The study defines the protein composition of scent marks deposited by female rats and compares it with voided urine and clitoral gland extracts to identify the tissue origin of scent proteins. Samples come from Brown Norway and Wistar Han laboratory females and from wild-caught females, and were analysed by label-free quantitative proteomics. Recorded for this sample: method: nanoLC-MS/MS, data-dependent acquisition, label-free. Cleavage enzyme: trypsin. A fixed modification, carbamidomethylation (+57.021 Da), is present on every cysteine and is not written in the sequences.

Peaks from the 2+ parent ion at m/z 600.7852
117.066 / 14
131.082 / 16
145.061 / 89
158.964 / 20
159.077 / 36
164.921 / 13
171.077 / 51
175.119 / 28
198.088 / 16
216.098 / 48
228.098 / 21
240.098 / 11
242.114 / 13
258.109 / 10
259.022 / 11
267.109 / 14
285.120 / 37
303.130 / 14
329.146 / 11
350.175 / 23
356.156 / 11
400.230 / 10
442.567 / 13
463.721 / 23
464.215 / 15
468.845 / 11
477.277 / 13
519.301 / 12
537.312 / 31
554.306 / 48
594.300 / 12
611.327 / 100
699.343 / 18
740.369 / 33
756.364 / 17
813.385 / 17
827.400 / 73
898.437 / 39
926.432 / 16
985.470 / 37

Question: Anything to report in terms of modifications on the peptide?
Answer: No, there is none to report.

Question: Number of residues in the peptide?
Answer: 13 residues.

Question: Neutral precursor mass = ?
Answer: It is 1199.556 Da, since (m/z − 1.00728) × 2 gives that value.

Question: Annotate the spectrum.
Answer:
117.066 → a2
131.082 → int. AS-CO
145.061 → b2
159.077 → int. AS
175.119 → y1
198.088 → b3-H2O
216.098 → b3
285.120 → b4-H2O
303.130 → b4
356.156 → b5-H2O
400.230 → y3
554.306 → y5
594.300 → y6-NH3
611.327 → y6
740.369 → y7
827.400 → y8
898.437 → y9
985.470 → y10

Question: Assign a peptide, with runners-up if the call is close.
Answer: SGASASEGPGPQR (prob. 0.99)

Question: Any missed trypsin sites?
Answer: Count: 0.

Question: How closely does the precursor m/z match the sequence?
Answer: Computed m/z 600.7838, giving +2.3 ppm error.

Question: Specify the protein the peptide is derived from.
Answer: RCG40953 (rCG_40953, A6KMN0), residues 294 to 306.

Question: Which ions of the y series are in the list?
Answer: y1, y3, y5, y6, y7, y8, y9 and y10.